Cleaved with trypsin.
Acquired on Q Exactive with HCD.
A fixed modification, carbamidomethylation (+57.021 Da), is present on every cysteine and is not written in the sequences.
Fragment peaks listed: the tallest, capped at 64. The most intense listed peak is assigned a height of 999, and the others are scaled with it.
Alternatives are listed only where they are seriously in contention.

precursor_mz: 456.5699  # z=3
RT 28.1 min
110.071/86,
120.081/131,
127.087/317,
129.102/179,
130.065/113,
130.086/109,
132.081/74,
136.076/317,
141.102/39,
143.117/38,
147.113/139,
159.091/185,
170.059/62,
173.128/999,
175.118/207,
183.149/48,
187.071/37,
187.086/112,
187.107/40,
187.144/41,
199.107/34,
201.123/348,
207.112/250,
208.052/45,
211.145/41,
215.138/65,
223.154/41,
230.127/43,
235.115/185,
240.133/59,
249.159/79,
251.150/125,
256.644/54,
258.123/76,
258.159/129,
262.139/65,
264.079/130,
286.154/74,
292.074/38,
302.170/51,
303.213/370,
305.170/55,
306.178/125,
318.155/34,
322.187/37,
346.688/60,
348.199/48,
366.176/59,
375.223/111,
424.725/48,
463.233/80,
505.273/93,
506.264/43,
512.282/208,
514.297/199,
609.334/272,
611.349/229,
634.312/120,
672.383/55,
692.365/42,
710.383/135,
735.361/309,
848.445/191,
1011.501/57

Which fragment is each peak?
y1 175.118; y2 303.213; y4 505.273; y5 634.312; y6 735.361; y7 848.445; y7²⁺ 424.725; y8 1011.501; b2 286.154; a2 258.159; imm Y 136.076; imm W 159.091

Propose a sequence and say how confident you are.
VWAYLTESDKR, high, 98%

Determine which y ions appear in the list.
y1, y2, y4, y5, y6, y7 and y8.

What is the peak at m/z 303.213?
The peak at m/z 303.213 comes from y2, that is, the last 2 residues (KR), charge 1+.